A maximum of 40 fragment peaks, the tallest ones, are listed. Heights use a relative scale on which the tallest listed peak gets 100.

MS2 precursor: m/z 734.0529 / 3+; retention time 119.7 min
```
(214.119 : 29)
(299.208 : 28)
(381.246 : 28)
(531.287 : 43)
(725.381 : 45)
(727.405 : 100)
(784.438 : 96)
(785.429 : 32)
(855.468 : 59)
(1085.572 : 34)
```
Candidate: GVGLLVGVQLDM(+15.99)M(+15.99)AGPVVDAAR (prob. 60%)
Precursor neutral mass: 2199.137 Da
Marked peaks:
531.287 → y5
727.405 → y7
784.438 → y8
855.468 → y9
214.119 → b3

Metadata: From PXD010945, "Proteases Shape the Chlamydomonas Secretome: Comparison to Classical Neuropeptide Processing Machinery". Species: Chlamydomonas reinhardtii. Experimental condition: material: soluble secretome of mating gametes; extract: SDS-PAGE gel slice, tryptic digest. Proteins were digested with trypsin. Instrument for these spectra: Orbitrap Fusion.